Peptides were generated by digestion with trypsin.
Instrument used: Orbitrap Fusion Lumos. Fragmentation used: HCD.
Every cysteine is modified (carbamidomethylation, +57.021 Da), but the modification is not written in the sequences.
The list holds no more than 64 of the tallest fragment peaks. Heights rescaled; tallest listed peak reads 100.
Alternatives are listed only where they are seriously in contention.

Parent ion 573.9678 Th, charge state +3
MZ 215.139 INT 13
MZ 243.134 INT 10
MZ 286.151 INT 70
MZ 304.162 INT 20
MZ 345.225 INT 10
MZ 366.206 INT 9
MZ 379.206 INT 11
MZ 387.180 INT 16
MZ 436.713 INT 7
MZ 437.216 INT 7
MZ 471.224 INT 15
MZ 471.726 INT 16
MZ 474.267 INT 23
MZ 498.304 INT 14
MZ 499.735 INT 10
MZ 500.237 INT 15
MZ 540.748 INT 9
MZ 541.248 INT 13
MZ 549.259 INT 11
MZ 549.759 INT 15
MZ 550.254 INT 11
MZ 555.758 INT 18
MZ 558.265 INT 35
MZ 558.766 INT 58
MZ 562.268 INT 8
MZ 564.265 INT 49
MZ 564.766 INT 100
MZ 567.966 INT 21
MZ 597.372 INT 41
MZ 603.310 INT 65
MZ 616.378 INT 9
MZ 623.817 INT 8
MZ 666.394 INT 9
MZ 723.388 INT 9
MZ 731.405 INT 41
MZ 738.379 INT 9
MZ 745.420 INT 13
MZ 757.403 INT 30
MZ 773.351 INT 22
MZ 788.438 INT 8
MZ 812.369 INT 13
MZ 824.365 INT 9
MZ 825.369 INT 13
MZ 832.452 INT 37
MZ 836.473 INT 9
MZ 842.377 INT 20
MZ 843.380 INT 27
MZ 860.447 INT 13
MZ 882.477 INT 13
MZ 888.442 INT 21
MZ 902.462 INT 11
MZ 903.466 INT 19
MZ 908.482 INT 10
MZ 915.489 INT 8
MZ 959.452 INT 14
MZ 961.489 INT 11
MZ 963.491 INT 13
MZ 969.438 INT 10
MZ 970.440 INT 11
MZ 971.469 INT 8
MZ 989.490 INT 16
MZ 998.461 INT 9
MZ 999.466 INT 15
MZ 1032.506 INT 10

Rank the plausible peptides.
LRDLVCMTKEEAVR (confident, 99%)

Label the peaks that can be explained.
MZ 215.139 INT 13 n/a
MZ 243.134 INT 10 n/a
MZ 286.151 INT 70 n/a
MZ 304.162 INT 20 n/a
MZ 345.225 INT 10 y3
MZ 366.206 INT 9 y6(2+)
MZ 379.206 INT 11 b6(2+)
MZ 387.180 INT 16 n/a
MZ 436.713 INT 7 n/a
MZ 437.216 INT 7 n/a
MZ 471.224 INT 15 n/a
MZ 471.726 INT 16 n/a
MZ 474.267 INT 23 y4
MZ 498.304 INT 14 b4
MZ 499.735 INT 10 n/a
MZ 500.237 INT 15 n/a
MZ 540.748 INT 9 n/a
MZ 541.248 INT 13 n/a
MZ 549.259 INT 11 n/a
MZ 549.759 INT 15 n/a
MZ 550.254 INT 11 n/a
MZ 555.758 INT 18 n/a
MZ 558.265 INT 35 n/a
MZ 558.766 INT 58 n/a
MZ 562.268 INT 8 y9(2+)
MZ 564.265 INT 49 n/a
MZ 564.766 INT 100 n/a
MZ 567.966 INT 21 p-H2O(3+)
MZ 597.372 INT 41 b5
MZ 603.310 INT 65 y5
MZ 616.378 INT 9 n/a
MZ 623.817 INT 8 b10(2+)
MZ 666.394 INT 9 n/a
MZ 723.388 INT 9 n/a
MZ 731.405 INT 41 y6
MZ 738.379 INT 9 n/a
MZ 745.420 INT 13 n/a
MZ 757.403 INT 30 b6
MZ 773.351 INT 22 n/a
MZ 788.438 INT 8 n/a
MZ 812.369 INT 13 n/a
MZ 824.365 INT 9 n/a
MZ 825.369 INT 13 n/a
MZ 832.452 INT 37 y7
MZ 836.473 INT 9 n/a
MZ 842.377 INT 20 n/a
MZ 843.380 INT 27 n/a
MZ 860.447 INT 13 p(2+)
MZ 882.477 INT 13 n/a
MZ 888.442 INT 21 b7
MZ 902.462 INT 11 n/a
MZ 903.466 INT 19 n/a
MZ 908.482 INT 10 n/a
MZ 915.489 INT 8 n/a
MZ 959.452 INT 14 n/a
MZ 961.489 INT 11 a8
MZ 963.491 INT 13 y8
MZ 969.438 INT 10 n/a
MZ 970.440 INT 11 n/a
MZ 971.469 INT 8 n/a
MZ 989.490 INT 16 b8
MZ 998.461 INT 9 n/a
MZ 999.466 INT 15 n/a
MZ 1032.506 INT 10 n/a

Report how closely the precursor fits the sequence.
m/z (calc) = 573.9675; error = +0.5 ppm.